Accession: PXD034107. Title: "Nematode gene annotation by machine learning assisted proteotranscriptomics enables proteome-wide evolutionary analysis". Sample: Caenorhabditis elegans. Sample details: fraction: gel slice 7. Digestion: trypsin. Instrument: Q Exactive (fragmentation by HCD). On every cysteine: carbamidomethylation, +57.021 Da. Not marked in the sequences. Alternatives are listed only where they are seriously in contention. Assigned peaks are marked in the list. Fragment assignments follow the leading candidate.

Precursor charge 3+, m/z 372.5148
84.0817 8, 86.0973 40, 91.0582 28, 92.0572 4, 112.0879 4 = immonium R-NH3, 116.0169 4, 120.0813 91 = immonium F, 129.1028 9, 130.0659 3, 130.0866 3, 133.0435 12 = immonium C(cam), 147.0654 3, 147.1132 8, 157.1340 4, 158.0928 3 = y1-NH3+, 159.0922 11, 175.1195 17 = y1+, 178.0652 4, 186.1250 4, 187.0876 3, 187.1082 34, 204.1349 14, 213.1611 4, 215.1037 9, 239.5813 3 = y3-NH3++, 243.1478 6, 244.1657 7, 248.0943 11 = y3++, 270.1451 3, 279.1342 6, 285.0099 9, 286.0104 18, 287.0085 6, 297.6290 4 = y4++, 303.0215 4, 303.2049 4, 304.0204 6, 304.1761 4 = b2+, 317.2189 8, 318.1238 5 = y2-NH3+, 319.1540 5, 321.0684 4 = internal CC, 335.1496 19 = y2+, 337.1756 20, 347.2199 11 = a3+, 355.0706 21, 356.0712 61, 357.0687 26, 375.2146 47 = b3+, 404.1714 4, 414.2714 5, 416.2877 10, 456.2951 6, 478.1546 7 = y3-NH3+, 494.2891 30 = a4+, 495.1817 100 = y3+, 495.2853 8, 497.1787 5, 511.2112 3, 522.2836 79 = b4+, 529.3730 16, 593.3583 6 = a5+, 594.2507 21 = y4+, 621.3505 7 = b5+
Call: RFAFVCCR
Conf.: very strong
Elemental formula: C48H74N16O11S2; Share of listed intensity explained: 51%; Protein's organism: Caenorhabditis elegans; Order not shown by the fragments: R1-F2